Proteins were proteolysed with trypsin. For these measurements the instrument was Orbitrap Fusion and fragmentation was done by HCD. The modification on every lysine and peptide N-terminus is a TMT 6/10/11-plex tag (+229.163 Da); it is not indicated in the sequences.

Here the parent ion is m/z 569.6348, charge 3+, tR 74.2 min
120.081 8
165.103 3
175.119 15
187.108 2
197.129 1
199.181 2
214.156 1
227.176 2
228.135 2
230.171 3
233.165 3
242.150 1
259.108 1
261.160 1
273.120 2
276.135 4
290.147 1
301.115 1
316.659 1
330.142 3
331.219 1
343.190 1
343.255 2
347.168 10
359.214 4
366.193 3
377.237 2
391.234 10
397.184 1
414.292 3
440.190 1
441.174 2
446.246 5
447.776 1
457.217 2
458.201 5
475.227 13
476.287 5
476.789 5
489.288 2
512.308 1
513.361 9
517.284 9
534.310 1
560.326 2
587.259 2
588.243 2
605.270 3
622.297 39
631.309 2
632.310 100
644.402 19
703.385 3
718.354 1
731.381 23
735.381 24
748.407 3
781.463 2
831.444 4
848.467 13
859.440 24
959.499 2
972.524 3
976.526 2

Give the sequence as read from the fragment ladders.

The precursor ion (m/z 569.6348, charge 3+) has a neutral mass of 1705.883 Da.

y series read C-terminus first; origin at water plus a proton (19.018):
y1 175.119: +156.101 = R
y2 290.147: +115.028 = D
y3 347.168: +57.021 = G
y4 475.227: +128.059 = Q
y5 622.297: +147.070 = F
y6 735.381: +113.084 = L/I
y7 848.467: +113.086 = L/I
y8 976.526: +128.059 = Q
Beyond the last y ion, up to the whole peptide (MH+): 730.36 = an unassigned stretch

For the b series, read from the N-terminus and start from a proton (1.007):
b1 359.214: +358.207 = E with the terminal +229.16
b2 446.246: +87.032 = S
b3 517.284: +71.038 = A
b4 632.310: +115.026 = D
b5 731.381: +99.071 = V
b6 859.440: +128.059 = Q
b7 972.524: +113.084 = L/I

Peptide match ESADVQLLFQGDR; calc. mass 1705.884 Da. The ladders do not distinguish L from I.

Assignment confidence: 0.99
Assignments: imm(F) = 120.081; y1 = 175.119; internal LL-CO = 199.181; internal QL-CO = 214.156; internal LL = 227.176; internal VQ = 228.135; intact tag = 230.171; internal LF-CO = 233.165; internal QL = 242.150; internal LF = 261.160; y2-NH3 = 273.120; internal FQ = 276.135; y2 = 290.147; internal QGD = 301.115; y3-NH3 = 330.142; a1 = 331.219; y3 = 347.168; b1 = 359.214; b2 = 446.246; y4-H2O = 457.217; y4-NH3 = 458.201; y4 = 475.227; a3 = 489.288; b3 = 517.284; y5-NH3 = 605.270; y5 = 622.297; b4 = 632.310; a5 = 703.385; y6-NH3 = 718.354; b5 = 731.381; y6 = 735.381; y7-NH3 = 831.444; y7 = 848.467; b6 = 859.440; y8-NH3 = 959.499; b7 = 972.524; y8 = 976.526